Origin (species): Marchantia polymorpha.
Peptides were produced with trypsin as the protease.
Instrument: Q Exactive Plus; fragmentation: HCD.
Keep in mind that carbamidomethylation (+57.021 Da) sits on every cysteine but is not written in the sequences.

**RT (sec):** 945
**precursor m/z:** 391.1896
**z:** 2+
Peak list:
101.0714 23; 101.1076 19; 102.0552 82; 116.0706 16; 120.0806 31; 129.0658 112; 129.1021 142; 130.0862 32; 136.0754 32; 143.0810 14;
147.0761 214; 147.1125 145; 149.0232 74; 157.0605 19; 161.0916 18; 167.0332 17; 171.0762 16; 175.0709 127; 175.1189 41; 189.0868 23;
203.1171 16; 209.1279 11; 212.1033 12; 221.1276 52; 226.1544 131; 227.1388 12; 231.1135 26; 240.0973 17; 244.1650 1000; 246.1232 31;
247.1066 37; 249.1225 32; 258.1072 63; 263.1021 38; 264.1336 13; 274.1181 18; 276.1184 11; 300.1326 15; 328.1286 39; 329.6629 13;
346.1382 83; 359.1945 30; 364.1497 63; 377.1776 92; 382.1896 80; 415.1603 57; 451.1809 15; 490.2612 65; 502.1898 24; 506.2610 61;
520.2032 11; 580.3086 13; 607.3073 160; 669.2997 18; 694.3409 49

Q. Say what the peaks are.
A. 147.1125 [y1 +K], 244.1650 [y2 +P], 359.1945 [y3 +D], 506.2610 [y4 +F], 607.3073 [y5 +T], 694.3409 [y6 +S], 175.0709 [b2 +SS], 276.1184 [b3 +T], 129.1021 [y1-H2O], 130.0862 [y1-NH3], 226.1544 [y2-H2O], 227.1388 [y2-NH3], 157.0605 [b2-H2O], 258.1072 [b3-H2O], 520.2032 [b5-H2O], 147.0761 [a2], 161.0916 [int(ST-CO)], 171.0762 [int(ST-H2O)], 189.0868 [int(ST)], 221.1276 [int(TF-CO)], 231.1135 [int(TF-H2O)], 249.1225 [int(TF)], 263.1021 [int(FD)], 346.1382 [int(TFD-H2O)], 364.1497 [int(TFD)], 451.1809 [int(STFD)], 101.1076 [imm. K], 120.0806 [imm. F]

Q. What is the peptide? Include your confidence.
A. SSTFDPK 0.99